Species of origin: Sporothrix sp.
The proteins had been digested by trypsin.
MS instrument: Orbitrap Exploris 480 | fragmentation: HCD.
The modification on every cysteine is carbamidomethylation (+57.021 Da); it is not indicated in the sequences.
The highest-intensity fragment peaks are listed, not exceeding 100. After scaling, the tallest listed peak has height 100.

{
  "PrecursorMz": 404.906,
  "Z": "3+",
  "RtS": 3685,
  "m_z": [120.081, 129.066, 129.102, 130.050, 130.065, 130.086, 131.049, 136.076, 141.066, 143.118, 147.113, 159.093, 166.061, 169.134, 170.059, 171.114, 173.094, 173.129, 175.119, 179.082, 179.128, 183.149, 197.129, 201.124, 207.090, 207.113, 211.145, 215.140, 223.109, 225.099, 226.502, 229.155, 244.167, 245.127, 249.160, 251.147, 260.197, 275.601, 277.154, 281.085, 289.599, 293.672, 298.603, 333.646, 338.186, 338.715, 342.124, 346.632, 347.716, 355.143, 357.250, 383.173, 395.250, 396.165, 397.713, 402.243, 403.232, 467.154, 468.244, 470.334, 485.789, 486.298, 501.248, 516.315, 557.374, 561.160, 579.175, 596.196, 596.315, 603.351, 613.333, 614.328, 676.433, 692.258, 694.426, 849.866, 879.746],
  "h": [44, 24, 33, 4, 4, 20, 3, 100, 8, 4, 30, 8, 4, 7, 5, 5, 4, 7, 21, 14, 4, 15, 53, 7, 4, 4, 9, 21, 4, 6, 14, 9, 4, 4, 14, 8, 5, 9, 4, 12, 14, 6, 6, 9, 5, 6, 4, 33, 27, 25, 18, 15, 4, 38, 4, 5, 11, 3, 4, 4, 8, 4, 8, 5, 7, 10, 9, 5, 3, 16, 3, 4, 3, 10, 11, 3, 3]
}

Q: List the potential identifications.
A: EIYLHSLPIK (confidence 0.99)

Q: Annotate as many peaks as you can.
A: {"129.102": "y1-18", "130.086": "y1-17", "136.076": "imm. Y", "147.113": "y1", "179.128": "y3^2", "215.140": "a2", "260.197": "y2", "338.186": "int LHS", "338.715": "y6-18^2", "347.716": "y6^2", "357.250": "y3", "395.250": "y7-18^2", "470.334": "y4", "485.789": "y8^2", "501.248": "int YLHS", "694.426": "y6"}

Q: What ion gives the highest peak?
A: Ion: imm. Y. m/z: 136.076. Corresponds to the immonium ion of tyrosine.

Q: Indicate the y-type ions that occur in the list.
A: y1, y2, y3, y4, y6 and y8.

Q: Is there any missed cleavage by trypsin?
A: The peptide contains none.